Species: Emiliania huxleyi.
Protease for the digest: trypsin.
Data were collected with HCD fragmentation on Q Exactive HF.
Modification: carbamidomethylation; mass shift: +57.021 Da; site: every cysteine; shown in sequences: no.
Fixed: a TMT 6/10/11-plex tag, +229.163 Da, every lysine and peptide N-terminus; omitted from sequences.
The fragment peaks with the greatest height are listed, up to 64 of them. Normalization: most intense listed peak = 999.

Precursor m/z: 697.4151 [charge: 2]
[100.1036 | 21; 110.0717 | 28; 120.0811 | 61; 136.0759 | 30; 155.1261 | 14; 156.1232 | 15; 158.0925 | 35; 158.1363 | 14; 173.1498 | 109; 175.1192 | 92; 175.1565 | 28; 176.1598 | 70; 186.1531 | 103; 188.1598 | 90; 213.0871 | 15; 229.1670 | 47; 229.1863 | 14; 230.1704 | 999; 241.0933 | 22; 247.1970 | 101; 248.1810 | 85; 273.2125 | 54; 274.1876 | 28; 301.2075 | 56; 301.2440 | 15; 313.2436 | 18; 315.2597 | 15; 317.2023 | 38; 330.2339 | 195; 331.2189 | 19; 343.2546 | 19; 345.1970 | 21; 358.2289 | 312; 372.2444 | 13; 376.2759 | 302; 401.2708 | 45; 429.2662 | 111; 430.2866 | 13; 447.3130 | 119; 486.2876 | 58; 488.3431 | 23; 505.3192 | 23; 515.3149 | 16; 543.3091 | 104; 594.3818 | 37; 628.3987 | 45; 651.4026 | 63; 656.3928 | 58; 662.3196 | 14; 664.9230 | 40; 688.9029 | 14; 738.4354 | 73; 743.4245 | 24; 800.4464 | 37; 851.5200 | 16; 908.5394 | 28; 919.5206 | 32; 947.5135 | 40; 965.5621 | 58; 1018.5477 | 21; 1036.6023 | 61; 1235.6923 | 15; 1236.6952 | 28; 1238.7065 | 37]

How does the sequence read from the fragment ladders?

Precursor (2+) at m/z 697.4151: neutral mass 1392.816 Da.

Reading from the C-terminal end, the y series starts at water plus a proton (19.018):
y1 376.2759: +357.2581 = K(+229.16)
y2 447.3130: +71.0371 = A
y3 594.3818: +147.0688 = F
y4 651.4026: +57.0208 = G
y5 738.4354: +87.0328 = S
y6 851.5200: +113.0846 = L/I
y7 908.5394: +57.0194 = G
y8 965.5621: +57.0227 = G
y9 1036.6023: +71.0402 = A
Taking the last y ion from MH+ leaves 357.22 = Q with the terminal +229.16

b ions read from the N-terminal end; the starting point is a proton (1.007):
b1 358.2289: +357.2216 = Q with the terminal +229.16
b2 429.2662: +71.0373 = A
b3 486.2876: +57.0214 = G
b4 543.3091: +57.0215 = G
b5 656.3928: +113.0837 = L/I
b6 743.4245: +87.0317 = S
b7 800.4464: +57.0219 = G
b8 947.5135: +147.0671 = F
b9 1018.5477: +71.0342 = A
How far from the last b ion to MH+ minus water? 357.26 = K(+229.16)

The peptide in the match is QAGGLSGFAK, at 1392.813 Da by calculation. The ladders do not distinguish L from I.

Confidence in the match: firm, 99%
Interpreted peaks: whole tag (230.1704), b1 (358.2289), y1 (376.2759), a1 (330.2339), y2 (447.3130), b2 (429.2662), b4 (543.3091), y5 (738.4354), y4 (651.4026), immonium F (120.0811), y9 (1036.6023), b3 (486.2876), y8 (965.5621), b5 (656.3928), a5 (628.3987), a2 (401.2708), b8 (947.5135), y3 (594.3818), b7 (800.4464), a8 (919.5206), y7 (908.5394), b6 (743.4245), b9 (1018.5477), a4 (515.3149), y6 (851.5200), p-NH3++ (688.9029), y2-NH3 (430.2866)